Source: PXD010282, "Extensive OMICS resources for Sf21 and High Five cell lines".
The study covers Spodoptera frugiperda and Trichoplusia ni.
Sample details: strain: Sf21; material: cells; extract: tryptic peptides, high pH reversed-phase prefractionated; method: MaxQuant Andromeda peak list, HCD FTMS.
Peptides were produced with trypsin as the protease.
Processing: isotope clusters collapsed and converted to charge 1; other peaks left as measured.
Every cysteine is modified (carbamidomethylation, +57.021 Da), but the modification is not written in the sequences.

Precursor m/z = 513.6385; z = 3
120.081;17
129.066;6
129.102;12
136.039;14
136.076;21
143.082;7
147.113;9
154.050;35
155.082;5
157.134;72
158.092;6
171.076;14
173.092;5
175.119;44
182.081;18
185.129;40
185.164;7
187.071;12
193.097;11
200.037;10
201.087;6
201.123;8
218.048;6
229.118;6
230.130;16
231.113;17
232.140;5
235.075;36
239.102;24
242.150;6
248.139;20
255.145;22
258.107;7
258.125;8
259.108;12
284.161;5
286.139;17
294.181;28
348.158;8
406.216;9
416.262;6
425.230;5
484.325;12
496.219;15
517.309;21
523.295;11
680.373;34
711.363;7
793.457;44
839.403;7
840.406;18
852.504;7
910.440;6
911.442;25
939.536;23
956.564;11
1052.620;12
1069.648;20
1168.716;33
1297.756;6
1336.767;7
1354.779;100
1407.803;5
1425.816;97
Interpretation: IAGEVLSTQRPLVR, probability 99%
Modifications: none | Formula: C67H119N21O20 | Mass error: -0.2 ppm | Protein match: Coiled-coil domain-containing protein R3HCC1L isoform X1 (LOC118277874, A0A9R0ER64) | Location: 424-437 | Protein's organism: Spodoptera frugiperda
Identified fragments:
129.066  internal AG
157.134  a2
158.092  y1-NH3
175.119  y1
185.129  b2
187.071  internal GE
201.123  internal LS
229.118  internal EV
242.150  b3
258.107  internal AGE
286.139  internal GEV
484.325  y4
852.504  y7-NH3
939.536  y8-NH3
956.564  y8
1052.620  y9-NH3
1069.648  y9
1168.716  y10
1297.756  y11
1336.767  y12-H2O
1354.779  y12
1407.803  y13-H2O
1425.816  y13